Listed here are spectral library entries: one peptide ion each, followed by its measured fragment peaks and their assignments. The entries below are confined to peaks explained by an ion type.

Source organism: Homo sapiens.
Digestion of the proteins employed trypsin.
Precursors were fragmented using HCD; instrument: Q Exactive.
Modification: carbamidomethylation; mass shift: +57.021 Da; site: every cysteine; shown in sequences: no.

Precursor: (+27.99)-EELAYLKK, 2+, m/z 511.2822
(84.045, 25) immonium E-H2O | (84.081, 37) immonium K-NH3 | (86.097, 100) immonium L/I |
(102.055, 74) immonium E | (129.102, 60) y1-H2O | (130.050, 22) a1 |
(130.086, 22) y1-NH3 | (136.076, 30) immonium Y | (147.113, 30) y1 |
(158.045, 12) b1 | (235.107, 11) internal AY | (242.186, 17) internal LK |
(257.198, 8) y2-H2O | (269.077, 25) b2-H2O | (275.208, 38) y2 |
(287.086, 59) b2 | (348.192, 16) internal LAY | (372.175, 12) a3 |
(388.294, 20) y3 | (400.172, 31) b3 | (423.760, 11) y7-H2O++ |
(471.209, 27) b4 | (502.277, 10) parent-H2O++ | (551.356, 35) y4 |
(622.393, 53) y5 | (735.478, 26) y6
Reliability: probable